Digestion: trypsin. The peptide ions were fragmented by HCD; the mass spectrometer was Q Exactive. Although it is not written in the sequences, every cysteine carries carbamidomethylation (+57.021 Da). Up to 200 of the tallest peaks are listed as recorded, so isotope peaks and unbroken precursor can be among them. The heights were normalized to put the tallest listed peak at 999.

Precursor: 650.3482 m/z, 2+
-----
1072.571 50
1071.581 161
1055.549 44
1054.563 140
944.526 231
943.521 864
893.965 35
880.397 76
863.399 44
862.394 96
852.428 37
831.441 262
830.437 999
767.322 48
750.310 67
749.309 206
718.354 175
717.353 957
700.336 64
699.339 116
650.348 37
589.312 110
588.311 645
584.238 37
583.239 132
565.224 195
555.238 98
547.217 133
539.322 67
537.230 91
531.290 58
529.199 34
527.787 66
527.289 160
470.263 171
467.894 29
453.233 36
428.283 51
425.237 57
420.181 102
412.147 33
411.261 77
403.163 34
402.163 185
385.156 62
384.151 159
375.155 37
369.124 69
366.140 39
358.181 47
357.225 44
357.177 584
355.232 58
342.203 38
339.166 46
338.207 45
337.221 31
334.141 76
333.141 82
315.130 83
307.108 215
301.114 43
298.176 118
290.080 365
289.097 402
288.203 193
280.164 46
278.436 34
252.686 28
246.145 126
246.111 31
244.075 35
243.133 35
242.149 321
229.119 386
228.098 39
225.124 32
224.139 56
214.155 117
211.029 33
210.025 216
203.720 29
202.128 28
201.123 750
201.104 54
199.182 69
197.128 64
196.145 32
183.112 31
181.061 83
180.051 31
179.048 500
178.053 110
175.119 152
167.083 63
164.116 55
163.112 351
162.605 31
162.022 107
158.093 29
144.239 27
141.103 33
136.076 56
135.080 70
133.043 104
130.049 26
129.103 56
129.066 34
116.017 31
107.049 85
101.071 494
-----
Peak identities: 175.119 = y1+; 288.203 = y2+; 531.290 = y4+; 588.311 = y5+; 717.353 = y6+; 830.437 = y7+; 943.521 = y8+; 1071.581 = y9+; 229.119 = b2+; 357.177 = b3+; 470.263 = b4+; 158.093 = y1-NH3+; 699.339 = y6-H2O+; 1054.563 = y9-NH3+; 527.289 = y9-H2O++; 339.166 = b3-H2O+; 453.233 = b4-NH3+; 201.123 = a2+; 650.348 = precursor++; 214.155 = internal LQ-CO; 225.124 = internal LE-H2O; 242.149 = internal LQ; 243.133 = internal LE; 301.114 = internal EGN; 355.232 = internal LQL; 101.071 = immonium Q; 202.128 = a2+ isotope; 358.181 = b3+ isotope; 527.787 = y9-H2O++ isotope; 589.312 = y5+ isotope; 700.336 = y6-H2O+ isotope; 718.354 = y6+ isotope; 831.441 = y7+ isotope; 944.526 = y8+ isotope
Candidate sequences:
  DLQLLEGNEIR - almost certain, 99%
Bonds covered: 8 of 10 | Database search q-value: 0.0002 | Measured neutral mass: 1298.682 Da | Order taken from the database: D1-L2, N8-E9